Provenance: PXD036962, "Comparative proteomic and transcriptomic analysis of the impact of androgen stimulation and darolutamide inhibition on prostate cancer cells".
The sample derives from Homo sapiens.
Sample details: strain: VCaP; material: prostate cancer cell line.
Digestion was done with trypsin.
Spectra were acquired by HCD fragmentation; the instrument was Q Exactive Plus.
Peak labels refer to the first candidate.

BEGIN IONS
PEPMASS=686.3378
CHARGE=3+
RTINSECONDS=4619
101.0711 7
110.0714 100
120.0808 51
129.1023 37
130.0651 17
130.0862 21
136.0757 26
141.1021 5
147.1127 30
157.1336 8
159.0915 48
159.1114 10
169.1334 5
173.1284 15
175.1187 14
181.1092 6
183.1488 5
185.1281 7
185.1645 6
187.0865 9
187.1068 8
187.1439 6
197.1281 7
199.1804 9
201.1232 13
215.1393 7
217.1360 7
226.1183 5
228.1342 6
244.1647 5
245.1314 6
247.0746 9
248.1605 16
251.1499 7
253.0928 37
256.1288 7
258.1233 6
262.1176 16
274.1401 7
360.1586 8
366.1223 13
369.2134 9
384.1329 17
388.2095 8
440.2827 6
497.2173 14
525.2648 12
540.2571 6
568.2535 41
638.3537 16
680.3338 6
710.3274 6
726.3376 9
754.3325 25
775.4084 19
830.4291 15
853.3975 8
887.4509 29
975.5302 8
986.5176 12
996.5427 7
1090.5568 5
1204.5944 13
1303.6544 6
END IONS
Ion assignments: H immonium at 110.0714; y1-H2O at 129.1023; y1-NH3 at 130.0862; Y immonium at 136.0757; y1 at 147.1127; int LA-CO at 157.1336; W immonium at 159.0915; int SL-CO at 173.1284; int LA at 185.1281; int SL at 201.1232; int ML-CO at 217.1360; int LN at 228.1342; int ML at 245.1314; int DM at 247.0746; y2 at 248.1605; int LH at 251.1499; b2 at 253.0928; int AW at 258.1233; int DML at 360.1586; b3-H2O at 366.1223; b3 at 384.1329; y6^2 at 388.2095; b4 at 497.2173; y4 at 525.2648; a5 at 540.2571; b5 at 568.2535; y5 at 638.3537; parent-H2O^3 at 680.3338; b12^2 at 710.3274; a6 at 726.3376; b6 at 754.3325; y6 at 775.4084; b7 at 853.3975; y8 at 975.5302; y9 at 1090.5568; y10 at 1204.5944; y11 at 1303.6544
Interpretation: HDMLAWVNDSLHLNYTK
Match confidence: 0.99
Modifications: none
Monoisotopic mass: 2055.9836 Da
Precursor mass error: +3.8 ppm
Share of listed intensity explained: 69%
Bonds covered: 13 of 16
Precursor neutral mass: 2055.992 Da
Residues the ladder does not order: H1-D2, S10-L11, N14-Y15